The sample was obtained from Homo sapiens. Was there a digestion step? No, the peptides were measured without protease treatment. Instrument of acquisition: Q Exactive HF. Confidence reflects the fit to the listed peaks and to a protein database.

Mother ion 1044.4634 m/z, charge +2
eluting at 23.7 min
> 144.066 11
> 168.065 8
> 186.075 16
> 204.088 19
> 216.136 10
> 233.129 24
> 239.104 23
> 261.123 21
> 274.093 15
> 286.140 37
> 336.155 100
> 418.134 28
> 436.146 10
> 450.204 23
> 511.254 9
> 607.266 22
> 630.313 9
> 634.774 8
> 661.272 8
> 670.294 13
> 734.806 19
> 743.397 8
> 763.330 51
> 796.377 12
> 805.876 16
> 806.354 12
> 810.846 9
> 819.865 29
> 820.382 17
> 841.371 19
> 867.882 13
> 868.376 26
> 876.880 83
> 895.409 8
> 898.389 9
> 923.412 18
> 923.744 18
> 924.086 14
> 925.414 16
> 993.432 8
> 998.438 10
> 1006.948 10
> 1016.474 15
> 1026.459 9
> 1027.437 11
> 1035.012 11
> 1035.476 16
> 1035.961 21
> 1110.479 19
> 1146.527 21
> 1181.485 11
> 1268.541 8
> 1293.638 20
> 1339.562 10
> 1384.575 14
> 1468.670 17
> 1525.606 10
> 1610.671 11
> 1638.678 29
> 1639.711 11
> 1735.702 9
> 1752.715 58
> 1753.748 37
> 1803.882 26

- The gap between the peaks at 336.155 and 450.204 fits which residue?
  gap=114.049; residue=asparagine (N); residue mass=114.043

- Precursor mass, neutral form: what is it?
  Multiplying (m/z − 1.00728) by 2 gives a neutral mass of 2086.912 Da.

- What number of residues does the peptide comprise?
  The peptide is 22 residues long.

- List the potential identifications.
  1. SGGPGNHPHGPDASAEGLNPYG | confident

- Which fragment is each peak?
  233.129 internal PY-CO | 239.104 y2 | 261.123 internal PY | 336.155 y3 | 450.204 y4 | 607.266 b7 | 634.774 b14++ | 670.294 b15++ | 734.806 b16++ | 763.330 b17++ | 810.846 b18-H2O++ | 819.865 b18++ | 820.382 y8 | 841.371 b9 | 867.882 b19-H2O++ | 868.376 b19-NH3++ | 876.880 b19++ | 895.409 y18++ | 898.389 b10 | 925.414 b20++ | 998.438 b21-NH3++ | 1006.948 b21++ | 1035.476 precursor-H2O++ | 1035.961 precursor-NH3++ | 1110.479 b12 | 1181.485 b13 | 1268.541 b14 | 1339.562 b15

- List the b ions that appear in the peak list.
  b7, b9, b10, b12, b13, b14, b15, b16, b17, b18, b19, b20 and b21.

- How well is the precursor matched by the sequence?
  Taking 1044.4619 as the calculated m/z, the error equals +1.4 ppm.

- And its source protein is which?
  Fermitin family homolog 3 (FERMT3, Q86UX7), residues 484 to 505.

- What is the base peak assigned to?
  m/z: 336.155 | Ion: y3 | Description: the last 3 residues (PYG), charge 1+